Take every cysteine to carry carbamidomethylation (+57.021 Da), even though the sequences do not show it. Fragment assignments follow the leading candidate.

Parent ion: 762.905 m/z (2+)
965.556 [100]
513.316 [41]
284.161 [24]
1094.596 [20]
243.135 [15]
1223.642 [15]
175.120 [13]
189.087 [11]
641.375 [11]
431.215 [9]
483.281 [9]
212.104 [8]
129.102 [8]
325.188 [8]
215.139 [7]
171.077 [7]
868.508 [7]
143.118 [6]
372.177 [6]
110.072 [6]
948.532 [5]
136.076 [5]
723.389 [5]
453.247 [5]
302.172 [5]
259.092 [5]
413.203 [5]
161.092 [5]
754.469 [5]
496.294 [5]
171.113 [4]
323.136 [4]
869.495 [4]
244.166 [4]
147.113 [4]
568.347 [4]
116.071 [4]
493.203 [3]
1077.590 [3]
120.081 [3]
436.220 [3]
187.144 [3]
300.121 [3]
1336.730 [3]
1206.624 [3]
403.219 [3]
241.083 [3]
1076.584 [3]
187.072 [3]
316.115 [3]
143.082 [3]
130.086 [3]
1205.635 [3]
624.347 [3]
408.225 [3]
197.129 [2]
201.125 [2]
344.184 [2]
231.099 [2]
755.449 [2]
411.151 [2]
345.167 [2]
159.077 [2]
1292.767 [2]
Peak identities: y(1) = 175.120, y(4) = 513.316, y(5) = 641.375, y(7) = 868.508, y(8) = 965.556, y(8)(2+) = 483.281, y(9) = 1094.596, y(10) = 1223.642, y(11) = 1336.730, b(2) = 189.087, b(3) = 302.172, b(4) = 431.215, y(4)-NH3 = 496.294, y(5)-NH3 = 624.347, y(8)-NH3 = 948.532, y(9)-H2O = 1076.584, y(10)-H2O = 1205.635, y(10)-NH3 = 1206.624, b(2)-H2O = 171.077, b(3)-H2O = 284.161, b(4)-H2O = 413.203, a(2) = 161.092, a(4) = 403.219, internal TL-CO = 187.144, internal TL-H2O = 197.129, internal PN = 212.104, internal TL = 215.139, internal EE-CO = 231.099, internal EE-H2O = 241.083, internal LE = 243.135, internal EE = 259.092, internal PNL = 325.188, internal TLE = 344.184, internal LEE = 372.177, internal PNLQ = 453.247, y(9)-H2O iso1 = 1077.590
Best candidate: STLEEPNLQPLQR, probability 99%
Theoretical neutral mass: 1523.7944 Da
Intensity explained: 79%
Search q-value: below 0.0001
Source protein: Coiled-coil domain-containing protein 80 (CCDC80, Q76M96)
Residues: 64-76
Order not shown by the fragments: S1-T2, N7-L8, P10-Q12

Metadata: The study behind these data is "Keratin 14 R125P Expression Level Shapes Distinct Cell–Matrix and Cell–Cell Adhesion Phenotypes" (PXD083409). Material from Homo sapiens was analysed. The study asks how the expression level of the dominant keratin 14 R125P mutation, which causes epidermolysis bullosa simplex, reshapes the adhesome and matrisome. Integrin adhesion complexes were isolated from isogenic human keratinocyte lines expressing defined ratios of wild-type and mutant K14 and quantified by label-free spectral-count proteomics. The sample: material: integrin adhesion complexes from keratinocytes; time: 72 h culture; extract: DTBP-crosslinked integrin adhesion complex isolation, in-gel trypsin digestion. The proteins were cleaved with trypsin. MS instrument: Q Exactive HF.